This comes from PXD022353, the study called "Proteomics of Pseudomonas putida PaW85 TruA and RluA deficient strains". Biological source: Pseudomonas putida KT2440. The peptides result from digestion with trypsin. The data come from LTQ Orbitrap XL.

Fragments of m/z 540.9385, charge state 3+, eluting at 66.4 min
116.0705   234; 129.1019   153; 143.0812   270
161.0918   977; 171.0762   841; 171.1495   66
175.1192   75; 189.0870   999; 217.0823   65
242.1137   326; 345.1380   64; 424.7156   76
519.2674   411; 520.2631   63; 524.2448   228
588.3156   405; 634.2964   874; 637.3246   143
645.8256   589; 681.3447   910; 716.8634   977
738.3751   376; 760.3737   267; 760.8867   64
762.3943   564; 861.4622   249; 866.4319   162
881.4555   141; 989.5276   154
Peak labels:
175.1192  y(1) +R
519.2674  y(5)
634.2964  y(6) +N[+0.9840]
762.3943  y(7) +K
861.4622  y(8) +V
989.5276  y(9) +Q
588.3156  y(11)++ +SV
645.8256  y(12)++ +D
681.3447  y(13)++ +A
716.8634  y(14)++ +A
760.3737  y(15)++ +S
189.0870  b(2) +TS
171.0762  b(2)-H2O
242.1137  b(3)-H2O
161.0918  a(2)
143.0812  int. AA
345.1380  int. SAAD
Candidate sequences: {"TSAADSVQVKN[+0.9840]GGMVR": "near certain, 98%"}
Mods: deamidation on N11; Matched intensity: 83%; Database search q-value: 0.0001; Source protein: DNA-directed RNA polymerase subunit beta' (rpoC, Q88QP1); Organism: Pseudomonas putida; Order not shown by the fragments: S6-V7, G12-V15